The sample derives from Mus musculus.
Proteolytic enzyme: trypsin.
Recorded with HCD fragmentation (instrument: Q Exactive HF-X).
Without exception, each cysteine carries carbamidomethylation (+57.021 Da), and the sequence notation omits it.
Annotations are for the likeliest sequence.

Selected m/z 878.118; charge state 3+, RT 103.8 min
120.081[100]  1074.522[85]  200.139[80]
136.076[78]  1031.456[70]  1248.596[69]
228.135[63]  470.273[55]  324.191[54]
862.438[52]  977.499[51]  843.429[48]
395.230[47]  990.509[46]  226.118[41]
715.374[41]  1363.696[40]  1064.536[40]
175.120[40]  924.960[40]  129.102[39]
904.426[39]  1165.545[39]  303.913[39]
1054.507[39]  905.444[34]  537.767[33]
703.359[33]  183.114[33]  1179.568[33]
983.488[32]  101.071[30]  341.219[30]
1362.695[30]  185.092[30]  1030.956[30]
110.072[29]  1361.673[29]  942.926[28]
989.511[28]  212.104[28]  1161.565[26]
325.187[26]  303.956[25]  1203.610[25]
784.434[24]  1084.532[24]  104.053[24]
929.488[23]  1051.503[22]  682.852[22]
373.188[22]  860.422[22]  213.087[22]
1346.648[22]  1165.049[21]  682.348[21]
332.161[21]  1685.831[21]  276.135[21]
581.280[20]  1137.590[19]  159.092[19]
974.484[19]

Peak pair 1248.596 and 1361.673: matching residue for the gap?
Observed 113.077, residue mass 113.084, matched to leucine or isoleucine (L/I).

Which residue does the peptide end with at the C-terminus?
Arginine, i.e. R.

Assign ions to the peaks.
101.071 a1, 120.081 F immonium, 136.076 Y immonium, 175.120 y1, 185.092 int SP, 200.139 a2, 212.104 int PN, 213.087 int PD, 228.135 b2, 324.191 b3-NH3, 325.187 int PNL, 341.219 b3, 373.188 int LCV, 395.230 b4-NH3, 537.767 y9^2, 581.280 y10^2, 715.374 y6, 784.434 b7, 843.429 y15^2, 862.438 y7, 924.960 y16^2, 929.488 b8-H2O, 974.484 y17^2, 1054.507 y18^2, 1074.522 y9, 1161.565 y10, 1248.596 y11, 1361.673 y12, 1685.831 y15

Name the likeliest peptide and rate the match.
QVLALCVYPNLLSSPDFPEDAKR
Estimated confidence: 99%
Runners-up: n/a